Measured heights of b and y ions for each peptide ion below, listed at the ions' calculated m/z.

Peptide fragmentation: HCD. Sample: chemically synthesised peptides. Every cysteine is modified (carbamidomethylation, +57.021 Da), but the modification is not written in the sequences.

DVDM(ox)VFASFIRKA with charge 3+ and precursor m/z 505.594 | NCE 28
215.103	17	b2
218.150	2	y2
317.705	1	y5^2+
330.130	3	b3
361.221	4	y6^2+
374.251	3	y3
396.740	3	y7^2+
470.274	15	y8^2+
477.165	3	b4
487.335	4	y4
519.808	12	y9^2+
576.233	2	b5
593.326	16	y10^2+
634.404	5	y5
650.840	100	y11^2+
700.374	2	y12^2+
721.436	14	y6
792.473	12	y7
939.541	14	y8
1038.609	5	y9

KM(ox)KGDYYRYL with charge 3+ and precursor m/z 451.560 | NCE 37
132.102	8	y1
276.138	6	b2
288.644	3	b5^2+
295.165	8	y2
370.176	1	b6^2+
389.200	1	y5^2+
451.266	49	y3
461.254	3	b4
529.758	2	b8^2+
539.272	10	y8^2+
576.281	3	b5
612.790	1	y9^2+
614.330	100	y4
777.393	47	y5
892.420	11	y6
949.441	41	y7
1077.536	2	y8

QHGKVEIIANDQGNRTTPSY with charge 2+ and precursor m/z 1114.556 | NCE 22
266.125	40	b2
366.166	20	y3
792.436	20	b7
905.520	20	b8
931.977	100	b17^2+
981.998	100	y18^2+
1023.485	100	y9
1050.527	60	y19^2+
1205.627	40	b11
1252.555	40	y11
1323.592	60	y12
1436.676	20	y13

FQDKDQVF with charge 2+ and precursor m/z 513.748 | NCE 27
166.086	100	y1
265.155	18	y2
276.134	43	b2
376.185	7	y6^2+
381.674	35	b6^2+
391.161	6	b3
431.209	21	b7^2+
634.283	11	b5
636.335	5	y5
751.362	68	y6
762.342	89	b6
861.410	52	b7
879.421	12	y7

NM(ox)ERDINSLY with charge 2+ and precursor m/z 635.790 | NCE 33
182.081	51	y1
262.086	14	b2
295.165	19	y2
331.632	6	b5^2+
388.174	8	b6^2+
391.128	2	b3
445.195	40	b7^2+
488.711	33	b8^2+
547.229	3	b4
662.256	20	b5
775.340	40	b6
880.452	3	y7
889.383	39	b7
976.415	100	b8
1009.495	53	y8
1089.499	23	b9

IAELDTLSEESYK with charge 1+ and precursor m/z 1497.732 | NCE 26
314.171	6	b3
397.208	8	y3
427.255	4	b4
526.251	36	y4
542.282	10	b5
643.330	39	b6
655.293	29	y5
742.325	95	y6
756.414	35	b7
843.446	12	b8
855.409	33	y7
956.457	100	y8
972.488	15	b9
1071.484	26	y9
1101.531	36	b10
1184.568	26	y10
1188.563	22	b11
1313.611	15	y11
1351.626	7	b12
1384.648	5	y12

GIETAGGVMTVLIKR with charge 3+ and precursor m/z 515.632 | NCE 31
171.113	62	b2
175.119	28	y1
265.195	3	y4^2+
300.155	12	b3
303.214	19	y2
314.729	3	y5^2+
365.253	7	y6^2+
401.203	7	b4
416.298	21	y3
430.773	29	y7^2+
480.307	12	y8^2+
508.818	26	y9^2+
529.382	42	y4
537.329	100	y10^2+
572.847	71	y11^2+
623.371	61	y12^2+
628.450	26	y5
687.892	53	y13^2+
729.498	47	y6
860.539	67	y7
959.607	7	y8
1016.628	9	y9
1073.650	22	y10
1144.687	10	y11

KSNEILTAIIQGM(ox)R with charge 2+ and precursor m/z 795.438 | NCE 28
459.220	20	b4
507.234	20	y4
572.304	60	b5
620.318	40	y5
685.388	60	b6
733.403	40	y6
786.436	100	b7
804.440	40	y7
857.473	20	b8
905.487	100	y8
1018.571	80	y9
1131.655	40	y10